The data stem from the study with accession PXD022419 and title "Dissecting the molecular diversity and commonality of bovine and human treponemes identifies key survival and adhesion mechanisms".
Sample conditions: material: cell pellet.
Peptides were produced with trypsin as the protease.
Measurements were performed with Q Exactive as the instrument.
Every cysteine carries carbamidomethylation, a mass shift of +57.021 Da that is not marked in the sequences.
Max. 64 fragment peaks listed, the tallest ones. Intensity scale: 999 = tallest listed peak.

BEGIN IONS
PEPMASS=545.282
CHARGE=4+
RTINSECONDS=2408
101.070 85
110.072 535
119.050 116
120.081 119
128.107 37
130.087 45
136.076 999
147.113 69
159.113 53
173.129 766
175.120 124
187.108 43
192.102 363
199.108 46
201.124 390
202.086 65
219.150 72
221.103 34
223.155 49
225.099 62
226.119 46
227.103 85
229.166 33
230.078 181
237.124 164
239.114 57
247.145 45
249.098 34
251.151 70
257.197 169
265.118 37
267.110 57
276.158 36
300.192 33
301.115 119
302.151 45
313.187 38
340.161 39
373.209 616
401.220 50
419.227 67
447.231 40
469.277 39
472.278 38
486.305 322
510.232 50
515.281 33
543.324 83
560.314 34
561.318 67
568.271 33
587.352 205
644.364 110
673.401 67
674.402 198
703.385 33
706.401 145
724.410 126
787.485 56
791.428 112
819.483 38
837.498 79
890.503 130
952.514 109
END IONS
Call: YTGVEHSPQNIDLHTPLTR
P(correct): 90%
Other possibilities: -
Molecular formula: C95H148N28O31
Calculated mass: 2177.0865 Da
Share of listed intensity explained: 37%
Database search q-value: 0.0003
Measured neutral mass: 2177.099 Da
Residues the ladder does not order: Y1-T2, G3-I11, P16-T18
Ions assigned:
mz,ion
175.120,y1+
486.305,y4+
587.352,y5+
724.410,y6+
837.498,y7+
952.514,y8+
265.118,b2+
469.277,y4-NH3+
706.401,y6-H2O+
819.483,y7-H2O+
237.124,a2+
340.161,internal-PQN
568.271,internal-PQNID
101.070,imm(Q)
110.072,imm(H)
136.076,imm(Y)
Likely also present: TVVFTAVPEK, 2+, precursor 545.81. Ions: y1+ 147.113, b2+ 201.124, y2+ 276.158, b3+ 300.192, y3+ 373.209, y4+ 472.278, y6+ 644.364, y7+ 791.428, y8+ 890.503